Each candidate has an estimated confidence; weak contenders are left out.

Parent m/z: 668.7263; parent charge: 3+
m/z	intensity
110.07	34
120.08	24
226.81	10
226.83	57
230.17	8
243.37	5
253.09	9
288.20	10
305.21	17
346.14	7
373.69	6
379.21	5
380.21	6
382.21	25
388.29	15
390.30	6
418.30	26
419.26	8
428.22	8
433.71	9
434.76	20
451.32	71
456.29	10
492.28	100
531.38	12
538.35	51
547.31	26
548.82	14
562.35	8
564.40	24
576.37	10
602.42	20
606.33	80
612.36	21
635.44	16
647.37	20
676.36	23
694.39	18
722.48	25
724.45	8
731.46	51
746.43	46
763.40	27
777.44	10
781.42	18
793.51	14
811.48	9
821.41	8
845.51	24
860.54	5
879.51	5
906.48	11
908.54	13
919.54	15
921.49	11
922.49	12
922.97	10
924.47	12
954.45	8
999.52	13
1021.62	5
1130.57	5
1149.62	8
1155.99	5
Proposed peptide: [TMTpro]-LLAEHN[Deamidated]LDASAIK[TMTpro]
Est. probability: 0.99
Elemental formula: C77[13C]14H152N18[15N]4O27
Theoretical neutral mass: 2003.1548 Da
Order not fixed by the main ion series: none
Fragment assignments:
110.07,imm. H
253.09,internal-HN[Deamidated]
305.21,cleaved tag
390.30,a1
418.30,b1
434.76,b5++
451.32,y1
492.28,b6++
531.38,b2
548.82,b7++
564.40,y2
602.42,b3
606.33,b8++
635.44,y3
676.36,b10-H2O++
722.48,y4
731.46,b4
793.51,y5
908.54,y6
1021.62,y7

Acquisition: For digestion, trypsin was used. The data come from Orbitrap Fusion Lumos.